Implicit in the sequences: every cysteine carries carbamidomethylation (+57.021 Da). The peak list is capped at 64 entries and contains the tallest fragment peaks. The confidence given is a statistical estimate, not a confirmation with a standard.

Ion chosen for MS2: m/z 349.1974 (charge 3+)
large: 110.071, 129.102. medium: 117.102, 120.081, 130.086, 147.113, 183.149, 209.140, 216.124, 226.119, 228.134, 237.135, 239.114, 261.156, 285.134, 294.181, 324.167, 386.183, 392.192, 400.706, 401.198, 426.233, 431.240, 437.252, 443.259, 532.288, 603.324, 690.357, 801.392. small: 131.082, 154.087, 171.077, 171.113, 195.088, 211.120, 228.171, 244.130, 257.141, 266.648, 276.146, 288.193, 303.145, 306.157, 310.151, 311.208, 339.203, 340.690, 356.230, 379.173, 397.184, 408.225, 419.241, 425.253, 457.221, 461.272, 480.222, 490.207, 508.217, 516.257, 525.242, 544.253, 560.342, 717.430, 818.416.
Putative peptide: KVQSATHFK
Confidence: 99%
Alternative assignments: -
Matched intensity: 64% | Backbone bonds with an ion: 7 of 8 | Neutral mass: 1044.570 Da
Matched peaks: 110.071 is imm H; 120.081 is imm F; 129.102 is y1-H2O; 130.086 is y1-NH3; 147.113 is y1; 211.120 is int TH-CO; 216.124 is y3++; 228.134 is int VQ; 228.171 is b2; 239.114 is int TH; 257.141 is int HF-CO; 266.648 is y4++; 285.134 is int HF; 294.181 is y2; 310.151 is int ATH; 339.203 is b3-NH3; 356.230 is b3; 386.183 is int THF; 397.184 is int SATH; 400.706 is y7-H2O++; 401.198 is y7-NH3++; 425.253 is b4-H2O; 426.233 is b4-NH3; 431.240 is y3; 443.259 is b4; 457.221 is int ATHF; 532.288 is y4; 603.324 is y5; 690.357 is y6; 801.392 is y7-NH3; 818.416 is y7

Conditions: The specimen is from Homo sapiens. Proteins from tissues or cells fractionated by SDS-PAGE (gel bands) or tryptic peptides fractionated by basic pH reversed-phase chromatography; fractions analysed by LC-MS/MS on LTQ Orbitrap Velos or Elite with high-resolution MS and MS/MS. Conditions of this sample: clinical group: histologically normal; time: adult; material: colon; extract: basic reversed-phase peptide fractionation; method: basic reversed-phase fractionation, LTQ Orbitrap Elite; fraction: 21. Peptides were produced with trypsin as the protease. The spectra were recorded with HCD fragmentation.